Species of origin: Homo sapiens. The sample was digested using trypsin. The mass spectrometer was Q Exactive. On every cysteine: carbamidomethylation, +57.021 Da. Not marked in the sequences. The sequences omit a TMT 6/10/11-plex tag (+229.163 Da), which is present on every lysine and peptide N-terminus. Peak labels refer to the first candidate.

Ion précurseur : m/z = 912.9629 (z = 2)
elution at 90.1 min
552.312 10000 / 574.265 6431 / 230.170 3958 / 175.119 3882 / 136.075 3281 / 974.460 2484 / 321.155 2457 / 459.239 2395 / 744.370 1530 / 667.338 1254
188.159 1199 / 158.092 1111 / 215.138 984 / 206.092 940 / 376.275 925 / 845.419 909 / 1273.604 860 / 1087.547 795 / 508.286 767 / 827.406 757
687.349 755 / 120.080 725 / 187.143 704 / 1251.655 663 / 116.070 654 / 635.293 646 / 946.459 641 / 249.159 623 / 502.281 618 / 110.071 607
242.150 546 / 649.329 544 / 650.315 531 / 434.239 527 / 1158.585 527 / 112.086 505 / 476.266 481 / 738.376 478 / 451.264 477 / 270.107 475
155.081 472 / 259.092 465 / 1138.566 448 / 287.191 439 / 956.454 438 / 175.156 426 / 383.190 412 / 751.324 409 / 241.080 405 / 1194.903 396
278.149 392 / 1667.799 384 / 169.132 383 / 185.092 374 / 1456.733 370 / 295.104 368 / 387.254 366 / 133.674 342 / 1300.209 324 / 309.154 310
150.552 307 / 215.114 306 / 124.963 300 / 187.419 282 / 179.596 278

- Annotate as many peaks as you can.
  552.312 y4+, 574.265 b4+, 230.170 cleaved tag, 175.119 y1+, 136.075 imm Y, 974.460 b8+, 321.155 y2-NH3+, 459.239 b3+, 744.370 b6+, 667.338 y5+, 158.092 y1-NH3+, 215.138 internal TL, 845.419 b7+, 1273.604 b11+, 1087.547 b9+, 827.406 b7-H2O+, 687.349 b5+, 187.143 internal TL-CO, 1251.655 y11+, 946.459 a8+, 649.329 y5-H2O+, 650.315 y5-NH3+, 434.239 y3-NH3+, 1158.585 b10+, 112.086 imm R-NH3, 738.376 y6+, 451.264 y3+, 1138.566 y10+, 287.191 b1+, 956.454 b8-H2O+

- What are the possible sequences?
  1. GGDDLGTEIAN[Deamidated]TLYR (secure, 99%)

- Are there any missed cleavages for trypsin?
  Zero missed sites.